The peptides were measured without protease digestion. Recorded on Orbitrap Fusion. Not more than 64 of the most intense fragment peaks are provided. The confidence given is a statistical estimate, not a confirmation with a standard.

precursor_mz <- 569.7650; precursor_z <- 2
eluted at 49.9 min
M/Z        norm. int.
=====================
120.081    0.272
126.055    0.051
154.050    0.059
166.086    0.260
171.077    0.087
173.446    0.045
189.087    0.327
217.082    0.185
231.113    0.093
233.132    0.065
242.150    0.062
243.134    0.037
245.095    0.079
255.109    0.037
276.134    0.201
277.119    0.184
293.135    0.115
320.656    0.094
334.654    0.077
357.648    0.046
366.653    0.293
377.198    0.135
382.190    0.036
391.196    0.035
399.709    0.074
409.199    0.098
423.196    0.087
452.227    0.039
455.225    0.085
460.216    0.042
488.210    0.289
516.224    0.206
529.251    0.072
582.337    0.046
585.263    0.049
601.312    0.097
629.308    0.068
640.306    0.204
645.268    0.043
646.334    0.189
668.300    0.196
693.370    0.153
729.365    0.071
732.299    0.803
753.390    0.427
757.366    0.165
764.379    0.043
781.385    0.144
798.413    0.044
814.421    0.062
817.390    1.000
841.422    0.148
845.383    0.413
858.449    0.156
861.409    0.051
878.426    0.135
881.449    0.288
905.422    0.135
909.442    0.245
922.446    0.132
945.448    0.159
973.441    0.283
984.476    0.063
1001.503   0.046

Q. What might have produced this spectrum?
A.
#1 SEDRPM(+15.99)LQF, firm

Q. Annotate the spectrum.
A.
- F immonium, 120.081
- y1, 166.086
- a2, 189.087
- b2, 217.082
- y2-H2O, 276.134
- y2-NH3, 277.119
- b5++, 293.135
- b6-H2O++, 357.648
- b6++, 366.653
- b7++, 423.196
- a4, 460.216
- b4, 488.210
- internal DRPM(+15.99), 516.224
- b5, 585.263
- b6-CH4SO, 668.300
- b6, 732.299
- b7-CH4SO, 781.385
- a7, 817.390
- b7, 845.383
- y7-CH4SO, 858.449
- y7-NH3, 905.422
- b8-CH4SO, 909.442
- y7, 922.446
- a8, 945.448
- b8, 973.441

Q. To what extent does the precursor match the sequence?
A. Error in ppm: +2.6 (calculated m/z 569.7635).

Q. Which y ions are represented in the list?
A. y1 and y7.